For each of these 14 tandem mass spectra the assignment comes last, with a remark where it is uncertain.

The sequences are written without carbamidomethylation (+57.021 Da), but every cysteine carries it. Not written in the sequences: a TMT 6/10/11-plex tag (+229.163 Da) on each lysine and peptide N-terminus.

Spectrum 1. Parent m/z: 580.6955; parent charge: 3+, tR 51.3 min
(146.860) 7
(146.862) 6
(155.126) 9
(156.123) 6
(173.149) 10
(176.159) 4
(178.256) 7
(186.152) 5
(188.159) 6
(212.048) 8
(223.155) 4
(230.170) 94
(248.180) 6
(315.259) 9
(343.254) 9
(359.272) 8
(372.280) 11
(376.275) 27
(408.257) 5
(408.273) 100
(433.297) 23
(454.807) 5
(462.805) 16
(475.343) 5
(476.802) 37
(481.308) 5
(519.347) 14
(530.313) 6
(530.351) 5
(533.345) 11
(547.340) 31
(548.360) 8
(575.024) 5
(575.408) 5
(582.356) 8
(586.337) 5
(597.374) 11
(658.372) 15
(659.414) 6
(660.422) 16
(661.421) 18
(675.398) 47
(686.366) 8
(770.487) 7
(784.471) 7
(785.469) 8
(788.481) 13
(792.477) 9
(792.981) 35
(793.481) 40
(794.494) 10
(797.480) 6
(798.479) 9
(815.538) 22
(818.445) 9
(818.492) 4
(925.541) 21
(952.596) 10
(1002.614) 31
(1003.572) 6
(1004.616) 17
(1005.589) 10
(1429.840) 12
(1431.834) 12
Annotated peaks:
230.17	whole tag
315.26	a1+
343.25	b1+
376.28	y1+
408.27	b3++
433.30	y2+
476.80	b4++
530.31	y3-NH3+
533.35	b5++
547.34	y3+
575.02	precursor-NH3+++
597.37	b6++
658.37	y4-NH3+
675.40	y4+
788.48	y5+
815.54	b3+
925.54	y6+
952.60	b4+
Plausible peptides:
#1 IKDHIQNGK	0.70
#2 IKDHLQNGK	0.30
The I/L forms fit the peaks equally well.

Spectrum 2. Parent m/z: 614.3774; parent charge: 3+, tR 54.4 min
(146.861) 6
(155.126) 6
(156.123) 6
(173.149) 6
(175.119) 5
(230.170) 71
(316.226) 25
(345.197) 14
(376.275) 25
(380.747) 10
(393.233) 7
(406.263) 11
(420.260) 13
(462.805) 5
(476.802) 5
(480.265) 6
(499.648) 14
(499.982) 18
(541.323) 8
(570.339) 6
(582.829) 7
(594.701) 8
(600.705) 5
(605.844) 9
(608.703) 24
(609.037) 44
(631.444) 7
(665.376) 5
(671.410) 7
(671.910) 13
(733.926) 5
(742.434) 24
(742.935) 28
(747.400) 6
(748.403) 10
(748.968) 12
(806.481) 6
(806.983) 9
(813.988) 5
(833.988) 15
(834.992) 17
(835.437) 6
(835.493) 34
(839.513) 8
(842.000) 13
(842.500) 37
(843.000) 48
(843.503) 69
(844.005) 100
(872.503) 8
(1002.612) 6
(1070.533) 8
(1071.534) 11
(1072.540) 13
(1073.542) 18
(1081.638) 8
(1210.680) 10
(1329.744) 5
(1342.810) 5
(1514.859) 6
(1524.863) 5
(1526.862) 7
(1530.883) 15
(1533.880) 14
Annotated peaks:
230.17	whole tag
316.23	y3++
345.20	b1+
376.28	y1+
380.75	y4++
420.26	b3++
476.80	b4++
499.65	y8+++
499.98	y8+++ iso1
541.32	b5++
570.34	y7++
605.84	b6++
608.70	precursor-NH3+++
609.04	precursor-NH3+++ iso1
631.44	y3+
748.97	y8++
839.51	b3+
872.50	y5-NH3+
1002.61	y6+
1081.64	b5+
1210.68	b6+
Plausible peptides:
#1 DKHIEEVRK	0.99

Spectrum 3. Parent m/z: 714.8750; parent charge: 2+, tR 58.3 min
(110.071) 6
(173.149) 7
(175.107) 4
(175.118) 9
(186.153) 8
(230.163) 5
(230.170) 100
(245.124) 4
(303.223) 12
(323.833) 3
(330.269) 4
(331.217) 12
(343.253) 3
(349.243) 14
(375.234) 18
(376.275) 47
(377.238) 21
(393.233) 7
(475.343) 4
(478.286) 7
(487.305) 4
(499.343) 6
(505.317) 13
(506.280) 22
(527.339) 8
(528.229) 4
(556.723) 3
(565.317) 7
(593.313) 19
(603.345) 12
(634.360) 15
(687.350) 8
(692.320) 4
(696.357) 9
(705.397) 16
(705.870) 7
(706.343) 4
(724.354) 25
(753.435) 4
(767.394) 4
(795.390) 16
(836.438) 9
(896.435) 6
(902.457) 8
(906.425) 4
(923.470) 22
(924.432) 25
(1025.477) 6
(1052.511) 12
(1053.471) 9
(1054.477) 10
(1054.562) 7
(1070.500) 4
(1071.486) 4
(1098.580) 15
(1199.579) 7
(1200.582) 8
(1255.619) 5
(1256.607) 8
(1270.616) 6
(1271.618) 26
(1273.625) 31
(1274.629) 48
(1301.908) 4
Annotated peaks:
230.17	whole tag
349.24	a1+
376.28	y1+
377.24	b1+
478.29	a2+
487.31	y2-H2O+
505.32	y2+
506.28	b2+
565.32	a3+
593.31	b3+
634.36	y3+
696.36	a4+
705.40	y4+
705.87	precursor-H2O++
724.35	b4+
767.39	a5+
795.39	b5+
836.44	y5+
896.44	a6+
906.43	b6-H2O+
923.47	y6+
924.43	b6+
1025.48	a7+
1052.51	y7+
1053.47	b7+
1054.48	b7+ iso1
Plausible peptides:
#1 FESMAEEK	0.99

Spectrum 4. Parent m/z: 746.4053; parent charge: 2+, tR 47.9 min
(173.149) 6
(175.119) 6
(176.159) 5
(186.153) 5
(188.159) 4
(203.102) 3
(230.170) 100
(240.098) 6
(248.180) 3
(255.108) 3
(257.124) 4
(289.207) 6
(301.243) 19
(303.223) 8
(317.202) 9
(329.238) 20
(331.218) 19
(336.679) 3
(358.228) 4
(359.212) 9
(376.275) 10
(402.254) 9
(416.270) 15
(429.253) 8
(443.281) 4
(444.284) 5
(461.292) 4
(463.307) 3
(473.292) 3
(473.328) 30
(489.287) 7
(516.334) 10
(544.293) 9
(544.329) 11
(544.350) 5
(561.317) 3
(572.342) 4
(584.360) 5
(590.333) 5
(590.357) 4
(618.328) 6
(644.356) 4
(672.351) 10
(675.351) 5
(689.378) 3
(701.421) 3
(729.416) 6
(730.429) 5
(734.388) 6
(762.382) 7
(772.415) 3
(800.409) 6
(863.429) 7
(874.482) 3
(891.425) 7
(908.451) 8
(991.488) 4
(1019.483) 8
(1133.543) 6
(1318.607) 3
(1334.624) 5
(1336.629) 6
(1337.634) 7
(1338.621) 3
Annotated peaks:
230.17	whole tag
303.22	a1+
331.22	b1+
376.28	y1+
402.25	b2+
461.29	a3+
473.33	y2+
489.29	b3+
584.36	y3-NH3+
590.33	a4+
618.33	b4+
675.35	b5+
730.43	y4+
734.39	a6+
762.38	b6+
863.43	a7+
874.48	y6+
891.43	b7+
991.49	a8+
1019.48	b8+
Plausible peptides:
#1 TASEGSEQPK	0.99

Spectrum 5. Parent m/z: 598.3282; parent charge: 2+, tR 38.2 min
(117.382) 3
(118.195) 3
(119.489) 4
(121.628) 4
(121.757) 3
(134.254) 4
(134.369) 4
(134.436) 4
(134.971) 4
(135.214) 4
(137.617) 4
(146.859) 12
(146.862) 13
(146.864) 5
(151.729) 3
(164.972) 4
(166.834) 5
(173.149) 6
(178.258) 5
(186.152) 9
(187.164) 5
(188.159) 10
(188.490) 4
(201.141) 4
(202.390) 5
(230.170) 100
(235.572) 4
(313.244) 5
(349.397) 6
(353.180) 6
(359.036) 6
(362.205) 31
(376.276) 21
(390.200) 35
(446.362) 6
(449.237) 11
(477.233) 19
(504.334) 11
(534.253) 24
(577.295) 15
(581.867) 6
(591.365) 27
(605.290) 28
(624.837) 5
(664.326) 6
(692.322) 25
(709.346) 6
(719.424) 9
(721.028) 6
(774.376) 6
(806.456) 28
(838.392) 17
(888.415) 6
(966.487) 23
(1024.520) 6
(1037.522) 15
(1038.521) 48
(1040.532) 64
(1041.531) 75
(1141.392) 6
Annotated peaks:
230.17	whole tag
362.21	a1+
376.28	y1+
390.20	b1+
449.24	a2+
477.23	b2+
504.33	y2+
534.25	b3+
577.30	a4+
591.37	y3+
605.29	b4+
664.33	a5+
692.32	b5+
719.42	y5+
806.46	y6+
Plausible peptides:
#1 CSGASQK	0.70
#2 CSAGSQK	0.30
Different peptides fit this precursor.

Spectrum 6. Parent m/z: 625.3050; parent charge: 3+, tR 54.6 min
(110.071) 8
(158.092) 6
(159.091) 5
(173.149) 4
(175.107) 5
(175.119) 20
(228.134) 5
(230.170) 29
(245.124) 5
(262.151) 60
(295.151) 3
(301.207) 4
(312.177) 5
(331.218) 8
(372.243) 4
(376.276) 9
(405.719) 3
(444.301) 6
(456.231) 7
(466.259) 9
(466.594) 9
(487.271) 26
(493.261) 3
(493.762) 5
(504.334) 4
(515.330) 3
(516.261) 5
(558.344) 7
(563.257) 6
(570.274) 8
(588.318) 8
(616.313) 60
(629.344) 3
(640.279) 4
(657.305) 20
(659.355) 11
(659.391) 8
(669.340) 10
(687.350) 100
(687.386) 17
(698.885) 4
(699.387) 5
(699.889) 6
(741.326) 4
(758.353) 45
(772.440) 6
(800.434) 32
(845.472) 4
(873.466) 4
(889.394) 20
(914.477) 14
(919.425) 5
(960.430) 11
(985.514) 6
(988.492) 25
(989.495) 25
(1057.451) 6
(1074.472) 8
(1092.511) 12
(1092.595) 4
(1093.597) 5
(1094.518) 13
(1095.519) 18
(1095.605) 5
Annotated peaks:
110.07	immonium H
158.09	y1-NH3+
175.12	y1+
228.13	internal LN
230.17	whole tag
295.15	y2-NH3+
301.21	b1+
312.18	y2+
372.24	b2+
456.23	y4+
487.27	b3+
570.27	y5+
588.32	a4+
616.31	b4+
640.28	y6-NH3+
657.31	y6+
659.36	a5+
669.34	b5-H2O+
687.35	b5+
741.33	y7-NH3+
758.35	y7+
772.44	a6+
800.43	b6+
889.39	y8+
914.48	b7+
960.43	y9+
985.51	b8+
1057.45	y10-NH3+
1074.47	y10+
Plausible peptides:
#1 AADEALNAMTSNGSHR	0.99

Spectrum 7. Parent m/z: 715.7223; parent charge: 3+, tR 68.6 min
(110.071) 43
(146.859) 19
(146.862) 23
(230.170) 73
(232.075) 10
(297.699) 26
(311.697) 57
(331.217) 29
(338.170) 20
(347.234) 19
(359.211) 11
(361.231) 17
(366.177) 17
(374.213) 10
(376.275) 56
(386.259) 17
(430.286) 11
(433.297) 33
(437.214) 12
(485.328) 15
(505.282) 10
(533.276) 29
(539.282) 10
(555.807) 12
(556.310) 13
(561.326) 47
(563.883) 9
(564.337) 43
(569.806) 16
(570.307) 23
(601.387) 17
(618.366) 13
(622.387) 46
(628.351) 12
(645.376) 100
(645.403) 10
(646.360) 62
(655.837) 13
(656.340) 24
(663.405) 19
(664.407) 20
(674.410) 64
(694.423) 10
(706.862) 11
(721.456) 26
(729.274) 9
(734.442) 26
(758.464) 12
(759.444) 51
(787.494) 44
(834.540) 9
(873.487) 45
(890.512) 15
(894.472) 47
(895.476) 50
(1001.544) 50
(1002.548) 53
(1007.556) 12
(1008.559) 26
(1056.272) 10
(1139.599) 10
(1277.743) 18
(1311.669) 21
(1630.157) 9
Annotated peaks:
110.07	immonium H
230.17	whole tag
331.22	a1+
359.21	b1+
376.28	y1+
433.30	y2+
505.28	a3+
533.28	b3+
564.34	y3+
569.81	b8++
618.37	a4+
628.35	b4-H2O+
645.40	y4-H2O+
646.36	b4+
663.41	y4+
734.44	y5+
759.44	b5+
873.49	b6+
894.47	y6+
895.48	y6+ iso1
1001.54	b7+
1002.55	b7+ iso1
1007.56	y7+
Plausible peptides:
#1 ESSLLNQHICAVMGK	0.99

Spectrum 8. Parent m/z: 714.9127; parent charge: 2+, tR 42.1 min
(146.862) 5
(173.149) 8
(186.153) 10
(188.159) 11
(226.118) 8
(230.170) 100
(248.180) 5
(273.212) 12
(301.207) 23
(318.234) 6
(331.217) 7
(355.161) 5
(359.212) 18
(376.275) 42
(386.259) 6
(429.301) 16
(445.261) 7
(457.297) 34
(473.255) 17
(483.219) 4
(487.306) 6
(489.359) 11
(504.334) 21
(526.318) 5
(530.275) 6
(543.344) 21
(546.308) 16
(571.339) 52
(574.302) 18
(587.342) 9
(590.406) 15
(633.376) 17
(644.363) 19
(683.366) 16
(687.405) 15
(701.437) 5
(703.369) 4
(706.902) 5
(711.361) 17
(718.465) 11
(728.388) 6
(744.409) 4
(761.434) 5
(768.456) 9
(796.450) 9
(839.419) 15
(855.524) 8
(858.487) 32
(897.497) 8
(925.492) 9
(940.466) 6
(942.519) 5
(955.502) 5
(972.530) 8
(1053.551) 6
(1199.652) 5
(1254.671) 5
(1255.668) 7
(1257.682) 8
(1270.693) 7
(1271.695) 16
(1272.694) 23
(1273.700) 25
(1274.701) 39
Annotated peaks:
230.17	whole tag
331.22	a1+
359.21	b1+
376.28	y1+
445.26	a2+
473.26	b2+
489.36	y2+
546.31	a3+
574.30	b3+
590.41	y3+
683.37	a4+
701.44	y4-NH3+
711.36	b4+
718.47	y4+
839.42	b5+
855.52	y5+
940.47	b6+
1053.55	b7+
Plausible peptides:
#1 ENTHQTLK	0.99

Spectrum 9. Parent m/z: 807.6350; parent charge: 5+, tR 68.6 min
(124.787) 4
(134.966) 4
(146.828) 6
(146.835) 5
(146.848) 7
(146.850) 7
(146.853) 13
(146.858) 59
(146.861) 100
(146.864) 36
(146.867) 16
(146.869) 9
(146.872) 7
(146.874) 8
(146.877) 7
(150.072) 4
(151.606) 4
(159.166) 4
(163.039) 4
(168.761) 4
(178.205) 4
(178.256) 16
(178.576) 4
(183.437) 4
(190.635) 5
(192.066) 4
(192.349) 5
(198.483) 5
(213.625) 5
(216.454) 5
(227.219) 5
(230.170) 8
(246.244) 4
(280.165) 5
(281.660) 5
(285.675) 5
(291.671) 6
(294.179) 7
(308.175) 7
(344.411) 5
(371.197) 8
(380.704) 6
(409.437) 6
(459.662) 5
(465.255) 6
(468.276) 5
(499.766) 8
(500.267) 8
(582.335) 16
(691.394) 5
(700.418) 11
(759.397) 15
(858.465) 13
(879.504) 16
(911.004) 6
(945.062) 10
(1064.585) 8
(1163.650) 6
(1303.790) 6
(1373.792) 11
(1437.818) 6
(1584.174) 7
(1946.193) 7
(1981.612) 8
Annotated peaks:
230.17	whole tag
291.67	y6++
308.18	b3++
371.20	b5-H2O++
465.26	b7++
468.28	b2+
499.77	b8-H2O++
500.27	b8-H2O++ iso1
582.34	y6+
759.40	b5+
858.47	b6+
879.50	y9+
945.06	y17++
1064.59	y11+
1163.65	y12+
1373.79	y14+
Plausible peptides:
#1 HTFSGVASVESSSGEAFHVGKTPIVGQPSIPGGPVR	0.90

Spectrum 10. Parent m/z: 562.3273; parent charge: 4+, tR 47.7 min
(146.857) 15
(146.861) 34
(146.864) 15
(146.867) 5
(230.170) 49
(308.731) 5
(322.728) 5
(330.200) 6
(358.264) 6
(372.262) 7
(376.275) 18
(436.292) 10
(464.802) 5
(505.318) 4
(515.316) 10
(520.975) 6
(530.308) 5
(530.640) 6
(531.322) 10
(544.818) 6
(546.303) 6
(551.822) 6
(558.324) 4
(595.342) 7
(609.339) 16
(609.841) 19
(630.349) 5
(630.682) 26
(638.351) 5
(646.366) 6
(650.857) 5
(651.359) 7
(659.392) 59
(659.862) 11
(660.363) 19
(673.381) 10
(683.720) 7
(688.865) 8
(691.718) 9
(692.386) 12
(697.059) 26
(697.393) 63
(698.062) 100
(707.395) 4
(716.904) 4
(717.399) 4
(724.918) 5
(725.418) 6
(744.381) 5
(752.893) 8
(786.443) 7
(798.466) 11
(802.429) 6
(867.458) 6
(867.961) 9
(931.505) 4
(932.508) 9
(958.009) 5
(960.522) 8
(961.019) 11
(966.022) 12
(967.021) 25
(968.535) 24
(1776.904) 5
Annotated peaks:
230.17	whole tag
322.73	b2++
330.20	y4++
358.26	y1-H2O+
372.26	b3++
376.28	y1+
436.29	b4++
464.80	b5++
505.32	y2+
515.32	y7++
544.82	b6++
609.34	b7++
609.84	b7++ iso1
650.86	b8-H2O++
651.36	b8-H2O++ iso1
659.39	y4+
659.86	b8++
707.40	b9-H2O++
798.47	y5-NH3+
Plausible peptides:
#1 GKVQGCETLRPGEK	0.99

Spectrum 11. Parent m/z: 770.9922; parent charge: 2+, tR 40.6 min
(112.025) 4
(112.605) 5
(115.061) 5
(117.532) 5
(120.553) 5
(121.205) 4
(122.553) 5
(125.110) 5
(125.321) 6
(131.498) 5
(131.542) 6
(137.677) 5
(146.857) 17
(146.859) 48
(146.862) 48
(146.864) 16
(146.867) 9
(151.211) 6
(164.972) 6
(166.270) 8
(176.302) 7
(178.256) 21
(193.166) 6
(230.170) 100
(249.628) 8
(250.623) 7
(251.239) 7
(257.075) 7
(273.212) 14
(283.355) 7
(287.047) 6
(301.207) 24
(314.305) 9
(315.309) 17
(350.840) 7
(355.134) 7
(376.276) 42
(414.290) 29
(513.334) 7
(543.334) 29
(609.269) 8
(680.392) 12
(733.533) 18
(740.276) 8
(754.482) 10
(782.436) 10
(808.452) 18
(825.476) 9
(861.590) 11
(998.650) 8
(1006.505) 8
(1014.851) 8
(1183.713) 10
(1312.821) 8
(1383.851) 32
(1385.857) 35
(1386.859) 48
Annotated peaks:
230.17	whole tag
273.21	a1+
301.21	b1+
376.28	y1+
414.29	b2+
543.33	b3+
680.39	b4+
733.53	y2+
808.45	b5+
861.59	y3+
998.65	y4+
Plausible peptides:
#1 ALEHQKK	0.99

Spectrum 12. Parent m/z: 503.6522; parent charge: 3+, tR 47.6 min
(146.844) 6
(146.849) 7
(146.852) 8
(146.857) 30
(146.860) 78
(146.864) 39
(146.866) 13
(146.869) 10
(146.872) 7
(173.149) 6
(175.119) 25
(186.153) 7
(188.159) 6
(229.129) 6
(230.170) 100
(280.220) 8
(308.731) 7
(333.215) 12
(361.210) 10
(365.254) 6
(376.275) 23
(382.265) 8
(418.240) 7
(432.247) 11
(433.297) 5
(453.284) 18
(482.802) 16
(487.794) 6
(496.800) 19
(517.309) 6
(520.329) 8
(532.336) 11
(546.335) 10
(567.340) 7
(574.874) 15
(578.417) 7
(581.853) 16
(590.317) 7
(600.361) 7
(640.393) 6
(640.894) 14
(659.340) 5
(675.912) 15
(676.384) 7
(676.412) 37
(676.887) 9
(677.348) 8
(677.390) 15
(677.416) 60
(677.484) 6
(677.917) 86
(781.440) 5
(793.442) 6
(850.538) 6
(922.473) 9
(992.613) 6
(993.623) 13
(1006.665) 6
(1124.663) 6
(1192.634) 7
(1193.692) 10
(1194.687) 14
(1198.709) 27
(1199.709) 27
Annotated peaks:
230.17	whole tag
333.22	a1+
361.21	b1+
376.28	y1+
432.25	b2+
567.34	b7++
574.87	y7++
590.32	b4+
659.34	b5-H2O+
677.35	b5+
1006.67	y5+
Plausible peptides:
#1 MAASSVKK	0.90

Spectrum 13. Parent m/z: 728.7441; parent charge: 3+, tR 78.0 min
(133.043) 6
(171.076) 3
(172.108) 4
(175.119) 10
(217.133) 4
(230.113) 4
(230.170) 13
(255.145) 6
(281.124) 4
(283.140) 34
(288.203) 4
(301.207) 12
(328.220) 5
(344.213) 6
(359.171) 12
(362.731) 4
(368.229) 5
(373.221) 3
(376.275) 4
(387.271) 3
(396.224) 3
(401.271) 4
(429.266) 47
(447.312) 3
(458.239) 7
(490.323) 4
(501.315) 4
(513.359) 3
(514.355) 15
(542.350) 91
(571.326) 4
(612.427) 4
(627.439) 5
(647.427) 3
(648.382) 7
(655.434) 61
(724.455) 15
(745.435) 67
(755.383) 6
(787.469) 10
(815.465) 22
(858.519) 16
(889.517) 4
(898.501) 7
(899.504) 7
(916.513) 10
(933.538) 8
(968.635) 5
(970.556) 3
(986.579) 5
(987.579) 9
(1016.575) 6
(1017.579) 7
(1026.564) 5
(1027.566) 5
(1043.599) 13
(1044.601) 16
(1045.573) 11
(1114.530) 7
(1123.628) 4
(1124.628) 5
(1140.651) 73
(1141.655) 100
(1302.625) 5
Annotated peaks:
133.04	immonium C(cam)
175.12	y1+
230.11	internal TQ
230.17	whole tag
283.14	internal QPG
288.20	y2+
301.21	b1+
359.17	internal PFN
373.22	y6++
387.27	y3+
396.22	internal PGQL
401.27	a2+
429.27	b2+
458.24	internal PFNV
501.32	y4+
514.36	a3+
542.35	b3+
571.33	internal PFNVI
627.44	a4+
648.38	y5+
655.43	b4+
745.44	y6+
787.47	a5+
815.47	b5+
858.52	y7+
898.50	b6-H2O+
899.50	b6-H2O+ iso1
916.51	b6+
986.58	y8+
1026.56	b7-H2O+
1027.57	b7-H2O+ iso1
1043.60	y9+
1044.60	y9+ iso1
1140.65	y10+
1141.66	y10+ iso1
Plausible peptides:
#1 AQLLCTQPGQLPFNVIR	0.99

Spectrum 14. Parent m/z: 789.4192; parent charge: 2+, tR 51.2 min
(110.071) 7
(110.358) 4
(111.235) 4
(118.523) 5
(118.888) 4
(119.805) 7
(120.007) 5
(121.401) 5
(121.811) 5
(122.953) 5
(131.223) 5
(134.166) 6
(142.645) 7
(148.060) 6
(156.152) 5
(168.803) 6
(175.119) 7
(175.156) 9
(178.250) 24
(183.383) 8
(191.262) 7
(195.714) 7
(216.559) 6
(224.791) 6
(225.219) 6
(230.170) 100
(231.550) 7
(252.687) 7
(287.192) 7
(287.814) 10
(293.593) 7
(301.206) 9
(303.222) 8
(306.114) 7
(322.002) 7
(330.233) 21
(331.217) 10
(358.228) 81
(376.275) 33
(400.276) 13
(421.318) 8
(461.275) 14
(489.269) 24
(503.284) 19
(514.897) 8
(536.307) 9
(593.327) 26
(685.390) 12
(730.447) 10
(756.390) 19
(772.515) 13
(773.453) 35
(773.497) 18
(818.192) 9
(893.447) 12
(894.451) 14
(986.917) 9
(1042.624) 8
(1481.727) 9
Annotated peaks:
110.07	immonium H
230.17	whole tag
330.23	a1+
358.23	b1+
376.28	y1+
461.28	a2+
489.27	b2+
536.31	y2+
593.33	y3+
685.39	b4+
756.39	y4+
893.45	y5+
Plausible peptides:
#1 QMPVHYGCK	0.99

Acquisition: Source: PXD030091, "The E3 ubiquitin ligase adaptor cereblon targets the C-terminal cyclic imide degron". Species listed for the study: Homo sapiens and Bos taurus. Recorded for this sample: strain: MM.1S; material: cells. Enzyme used for proteolysis: trypsin. Data were collected with HCD fragmentation on Orbitrap Fusion Lumos.